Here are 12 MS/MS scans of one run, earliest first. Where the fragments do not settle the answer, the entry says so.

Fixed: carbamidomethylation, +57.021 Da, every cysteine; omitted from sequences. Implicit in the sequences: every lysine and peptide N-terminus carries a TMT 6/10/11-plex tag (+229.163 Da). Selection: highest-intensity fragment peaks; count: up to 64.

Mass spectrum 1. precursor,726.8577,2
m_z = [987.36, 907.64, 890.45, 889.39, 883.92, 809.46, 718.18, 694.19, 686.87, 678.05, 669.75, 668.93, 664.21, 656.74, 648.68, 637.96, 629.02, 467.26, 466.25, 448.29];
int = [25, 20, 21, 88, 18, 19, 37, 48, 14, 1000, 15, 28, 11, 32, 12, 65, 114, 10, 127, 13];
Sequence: RRS(+79.97)PT(+79.97)PPPR
Est. probability: 60%
Peak labels:
m/z 466.25: y4
m/z 987.36: b5
m/z 889.39: b5-H3PO4
m/z 678.05: prec-H3PO4²⁺
m/z 467.26: y4 iso1
m/z 890.45: b5-H3PO4 iso1

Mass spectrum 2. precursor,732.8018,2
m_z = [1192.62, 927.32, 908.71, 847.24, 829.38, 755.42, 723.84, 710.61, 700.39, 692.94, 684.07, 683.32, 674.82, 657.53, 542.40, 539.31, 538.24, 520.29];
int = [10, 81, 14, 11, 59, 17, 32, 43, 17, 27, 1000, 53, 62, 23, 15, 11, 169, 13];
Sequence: EGGS(+79.97)DGDHPER
Est. probability: 90%
Peak labels:
m/z 538.24: y4
m/z 710.61: y6
m/z 755.42: b5
m/z 927.32: b7
m/z 542.40: b4-H3PO4
m/z 657.53: b5-H3PO4
m/z 829.38: b7-H3PO4
m/z 1192.62: b10-H3PO4
m/z 684.07: prec-H3PO4²⁺
m/z 723.84: prec-H2O²⁺
m/z 539.31: y4 iso1

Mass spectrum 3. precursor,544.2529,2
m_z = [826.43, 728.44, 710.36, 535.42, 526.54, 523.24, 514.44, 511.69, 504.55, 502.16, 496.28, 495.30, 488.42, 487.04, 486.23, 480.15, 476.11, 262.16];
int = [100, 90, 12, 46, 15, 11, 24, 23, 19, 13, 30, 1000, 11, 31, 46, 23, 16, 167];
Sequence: QS(+79.97)SVDSR
Est. probability: 45%
Lower-ranked matches: QSS(+79.97)VDSR - 45%
Peak labels for the first candidate:
m/z 262.16: y2
m/z 826.43: b5
m/z 514.44: b3-H3PO4
m/z 728.44: b5-H3PO4
m/z 495.30: prec-H3PO4²⁺
m/z 535.42: prec-H2O²⁺

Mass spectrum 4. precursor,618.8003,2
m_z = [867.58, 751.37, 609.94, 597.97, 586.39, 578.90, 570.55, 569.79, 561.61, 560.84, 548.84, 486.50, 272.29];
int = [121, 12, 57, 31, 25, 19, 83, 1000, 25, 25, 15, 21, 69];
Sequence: QQPSQS(+79.97)PR
Est. probability: 80%
Lower-ranked matches: QQPS(+79.97)QSPR - 10%
Peak labels for the first candidate:
m/z 272.29: y2
m/z 751.37: y6
m/z 486.50: b2
m/z 867.58: b6-H3PO4
m/z 569.79: prec-H3PO4²⁺
m/z 609.94: prec-H2O²⁺

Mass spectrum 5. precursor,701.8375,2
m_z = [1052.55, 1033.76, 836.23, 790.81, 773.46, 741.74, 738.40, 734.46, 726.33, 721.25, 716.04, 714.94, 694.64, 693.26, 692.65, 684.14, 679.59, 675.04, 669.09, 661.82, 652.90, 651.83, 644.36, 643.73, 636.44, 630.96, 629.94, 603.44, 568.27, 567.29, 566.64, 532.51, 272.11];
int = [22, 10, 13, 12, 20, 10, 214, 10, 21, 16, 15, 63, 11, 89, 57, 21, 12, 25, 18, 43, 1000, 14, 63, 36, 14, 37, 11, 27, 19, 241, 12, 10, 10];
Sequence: TSNHS(+79.97)PPTPR
Est. probability: 90%
Peak labels:
m/z 272.11: y2
m/z 567.29: y5
m/z 773.46: y7-H3PO4
m/z 738.40: b5-H3PO4
m/z 652.90: prec-H3PO4²⁺
m/z 692.65: prec-H2O²⁺
m/z 568.27: y5 iso1

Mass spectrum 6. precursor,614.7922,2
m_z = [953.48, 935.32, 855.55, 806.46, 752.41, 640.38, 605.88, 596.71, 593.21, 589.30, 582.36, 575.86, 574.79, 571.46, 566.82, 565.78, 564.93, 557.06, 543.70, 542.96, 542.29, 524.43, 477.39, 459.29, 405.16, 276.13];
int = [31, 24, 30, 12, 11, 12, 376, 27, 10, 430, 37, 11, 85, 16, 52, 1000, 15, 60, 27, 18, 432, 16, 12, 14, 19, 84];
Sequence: TQT(+79.97)PSETR
Est. probability: 99%
Peak labels:
m/z 276.13: y2
m/z 589.30: y5
m/z 953.48: b6
m/z 542.29: b3-H3PO4
m/z 855.55: b6-H3PO4
m/z 935.32: b6-H2O
m/z 565.78: prec-H3PO4²⁺
m/z 605.88: prec-H2O²⁺

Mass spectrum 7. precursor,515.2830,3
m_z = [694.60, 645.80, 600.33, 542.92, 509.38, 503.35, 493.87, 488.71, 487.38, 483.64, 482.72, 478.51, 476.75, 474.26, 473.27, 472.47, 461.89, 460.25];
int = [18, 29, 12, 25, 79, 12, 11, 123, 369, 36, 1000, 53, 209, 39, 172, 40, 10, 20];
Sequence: DDKSS(+79.97)PK
Est. probability: 85%
Lower-ranked matches: DDKS(+79.97)SPK - 10%
Peak labels for the first candidate:
m/z 473.27: y2
m/z 542.92: y5²⁺
m/z 460.25: b2
m/z 487.38: b5-H3PO4²⁺
m/z 482.72: prec-H3PO4³⁺
m/z 509.38: prec-H2O³⁺
m/z 474.26: y2 iso1

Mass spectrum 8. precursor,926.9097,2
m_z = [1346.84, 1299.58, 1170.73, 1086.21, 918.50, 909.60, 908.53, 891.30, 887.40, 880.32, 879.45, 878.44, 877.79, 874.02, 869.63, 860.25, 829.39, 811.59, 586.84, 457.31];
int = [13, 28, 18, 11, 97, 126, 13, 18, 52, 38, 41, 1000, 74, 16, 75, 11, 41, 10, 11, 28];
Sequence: TGS(+79.97)ESSSSAGSSGSLSR
Est. probability: 25%
Lower-ranked matches: TGSES(+79.97)SSSAGSSGSLSR - 10%; T(+79.97)GSESSSSAGSSGSLSR - 10%; TGSESS(+79.97)SSAGSSGSLSR - 5%
Peak labels for the first candidate:
m/z 457.31: b3-H3PO4

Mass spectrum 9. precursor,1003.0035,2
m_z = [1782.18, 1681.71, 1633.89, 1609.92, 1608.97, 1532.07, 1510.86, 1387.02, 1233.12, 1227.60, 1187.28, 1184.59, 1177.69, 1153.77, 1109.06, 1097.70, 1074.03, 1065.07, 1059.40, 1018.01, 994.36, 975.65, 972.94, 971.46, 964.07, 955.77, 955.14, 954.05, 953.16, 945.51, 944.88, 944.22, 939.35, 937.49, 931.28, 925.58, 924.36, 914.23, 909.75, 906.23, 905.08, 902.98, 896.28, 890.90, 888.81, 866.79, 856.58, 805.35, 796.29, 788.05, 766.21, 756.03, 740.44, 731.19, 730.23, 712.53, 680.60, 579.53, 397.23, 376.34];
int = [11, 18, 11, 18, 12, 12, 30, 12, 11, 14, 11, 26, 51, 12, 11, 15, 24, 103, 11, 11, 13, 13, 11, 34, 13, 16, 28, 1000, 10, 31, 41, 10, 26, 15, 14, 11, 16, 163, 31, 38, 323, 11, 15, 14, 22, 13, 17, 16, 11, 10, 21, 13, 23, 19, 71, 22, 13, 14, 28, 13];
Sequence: S(+79.97)PGEAKS(+79.97)PGEAK
Est. probability: 99%
Peak labels:
m/z 730.23: y5
m/z 397.23: b1
m/z 712.53: y5-H2O
m/z 1510.86: y11-H3PO4
m/z 1177.69: b7-H3PO4
m/z 766.21: b11-H3PO4²⁺
m/z 954.05: prec-H3PO4²⁺
m/z 731.19: y5 iso1

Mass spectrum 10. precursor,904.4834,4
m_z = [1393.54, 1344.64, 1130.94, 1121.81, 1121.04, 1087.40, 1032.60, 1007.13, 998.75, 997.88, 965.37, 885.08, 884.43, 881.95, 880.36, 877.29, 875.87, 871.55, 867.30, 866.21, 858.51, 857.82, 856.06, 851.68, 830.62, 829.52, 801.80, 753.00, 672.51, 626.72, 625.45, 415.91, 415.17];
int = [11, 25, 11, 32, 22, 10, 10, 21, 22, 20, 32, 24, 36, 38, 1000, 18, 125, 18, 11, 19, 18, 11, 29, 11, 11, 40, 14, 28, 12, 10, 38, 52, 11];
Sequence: GGAPLPPSGS(+79.97)KDQAVGAGGEFGGHDKPK
Est. probability: 45%
Lower-ranked matches: GGAPLPPS(+79.97)GSKDQAVGAGGEFGGHDKPK - 45%
Peak labels for the first candidate:
m/z 415.91: y3²⁺
m/z 1007.13: y16²⁺
m/z 965.37: y22³⁺
m/z 625.45: b5
m/z 1121.81: y6-H2O
m/z 1032.60: b10-H3PO4
m/z 753.00: b12-H3PO4²⁺
m/z 1344.64: b25-H3PO4²⁺
m/z 880.36: prec-H3PO4⁴⁺

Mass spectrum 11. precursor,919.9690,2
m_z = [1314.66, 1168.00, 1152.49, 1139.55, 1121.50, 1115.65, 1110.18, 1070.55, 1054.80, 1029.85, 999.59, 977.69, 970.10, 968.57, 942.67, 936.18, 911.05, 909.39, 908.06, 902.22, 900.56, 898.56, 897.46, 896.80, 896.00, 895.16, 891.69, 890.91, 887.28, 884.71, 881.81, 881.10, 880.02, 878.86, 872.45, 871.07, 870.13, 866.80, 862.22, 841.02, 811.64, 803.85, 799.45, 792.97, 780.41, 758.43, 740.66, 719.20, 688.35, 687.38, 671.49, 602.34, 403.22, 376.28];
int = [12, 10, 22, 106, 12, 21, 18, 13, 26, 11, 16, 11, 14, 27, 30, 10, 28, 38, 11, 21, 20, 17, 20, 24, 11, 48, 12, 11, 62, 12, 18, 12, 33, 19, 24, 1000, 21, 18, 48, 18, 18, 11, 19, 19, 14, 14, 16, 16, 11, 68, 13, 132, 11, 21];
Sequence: DVQDAIAQS(+79.97)PEK
Est. probability: 99%
Peak labels:
m/z 376.28: y1
m/z 602.34: y3
m/z 897.46: y5
m/z 968.57: y6
m/z 1152.49: y8
m/z 687.38: b4
m/z 942.67: b7
m/z 799.45: y5-H3PO4
m/z 1054.80: y8-H3PO4
m/z 1139.55: b9-H3PO4
m/z 871.07: prec-H3PO4²⁺
m/z 911.05: prec-H2O²⁺
m/z 688.35: b4 iso1

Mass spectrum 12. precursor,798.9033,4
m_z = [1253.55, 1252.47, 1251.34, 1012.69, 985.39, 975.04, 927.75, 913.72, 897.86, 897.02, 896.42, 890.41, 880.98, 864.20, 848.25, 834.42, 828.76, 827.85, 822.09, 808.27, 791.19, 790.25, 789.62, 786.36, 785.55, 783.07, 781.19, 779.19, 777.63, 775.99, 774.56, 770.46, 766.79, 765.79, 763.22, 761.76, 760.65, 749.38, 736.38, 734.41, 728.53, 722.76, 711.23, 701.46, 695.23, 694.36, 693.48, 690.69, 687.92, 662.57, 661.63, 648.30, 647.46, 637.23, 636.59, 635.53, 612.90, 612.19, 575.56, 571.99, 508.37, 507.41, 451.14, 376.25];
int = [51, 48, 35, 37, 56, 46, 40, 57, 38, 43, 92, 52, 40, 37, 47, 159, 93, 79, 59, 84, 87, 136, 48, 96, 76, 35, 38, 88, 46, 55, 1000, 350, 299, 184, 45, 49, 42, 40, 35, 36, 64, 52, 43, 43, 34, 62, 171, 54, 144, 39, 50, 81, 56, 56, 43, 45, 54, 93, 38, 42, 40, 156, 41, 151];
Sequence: KIAELEEERSQGSTSNS(+79.97)DWMK
Est. probability: 35%
Lower-ranked matches: KIAELEEERSQGSTS(+79.97)NSDWMK - 25%; KIAELEEERSQGS(+79.97)TSNSDWMK - 20%; KIAELEEERSQGST(+79.97)SNSDWMK - 10%
Peak labels for the first candidate:
m/z 376.25: y1
m/z 507.41: y2
m/z 693.48: y3
m/z 897.02: y13²⁺
m/z 779.19: b9²⁺
m/z 834.42: b18³⁺
m/z 896.42: b19³⁺
m/z 766.79: y11-H2O²⁺ or y11-NH3²⁺
m/z 808.27: y4 or y18³⁺
m/z 774.56: prec-H3PO4⁴⁺
m/z 508.37: y2 iso1
m/z 694.36: y3 iso1

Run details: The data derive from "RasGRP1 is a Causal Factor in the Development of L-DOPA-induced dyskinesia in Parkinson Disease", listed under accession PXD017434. The sample analysed here came from Mus musculus. Enzymatic digestion was performed using trypsin. Acquisition: CID on Orbitrap Fusion. Expect fragment mass errors of up to 0.5 m/z.